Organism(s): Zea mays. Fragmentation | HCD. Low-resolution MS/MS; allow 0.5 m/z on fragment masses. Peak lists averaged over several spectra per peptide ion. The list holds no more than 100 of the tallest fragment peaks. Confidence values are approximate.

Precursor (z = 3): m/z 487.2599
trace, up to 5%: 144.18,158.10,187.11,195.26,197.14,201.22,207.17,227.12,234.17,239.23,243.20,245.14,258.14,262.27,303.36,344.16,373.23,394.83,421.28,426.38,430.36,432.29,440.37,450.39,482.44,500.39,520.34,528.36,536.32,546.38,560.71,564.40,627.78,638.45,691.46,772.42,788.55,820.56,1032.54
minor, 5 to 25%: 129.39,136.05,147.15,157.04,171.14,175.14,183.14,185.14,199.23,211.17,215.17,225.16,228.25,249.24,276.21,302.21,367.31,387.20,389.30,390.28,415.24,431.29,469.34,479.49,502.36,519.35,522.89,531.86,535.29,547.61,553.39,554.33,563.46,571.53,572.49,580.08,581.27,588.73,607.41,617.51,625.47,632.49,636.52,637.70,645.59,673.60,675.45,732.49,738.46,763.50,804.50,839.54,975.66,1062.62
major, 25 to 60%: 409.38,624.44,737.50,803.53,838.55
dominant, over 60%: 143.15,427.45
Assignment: GILNSHTLAYQSR (very strong, 99%)
Mods: none
Formula: C63H102N20O20
Calculated mass: 1458.7579 Da
Intensity explained: 39%
Marked peaks: 136.05 is imm. Y, 143.15 is a2, 171.14 is b2, 175.14 is y1, 262.27 is y2, 373.23 is y3-NH3, 390.28 is y3, 479.49 is y8-H2O++, 522.89 is y9-H2O++, 531.86 is y9++, 553.39 is y4, 554.33 is y4 iso1, 607.41 is y5-NH3, 624.44 is y5, 625.47 is y5 iso1, 636.52 is y11-H2O++, 645.59 is y11++, 737.50 is y6, 738.46 is y6 iso1, 838.55 is y7, 839.54 is y7 iso1, 975.66 is y8, 1062.62 is y9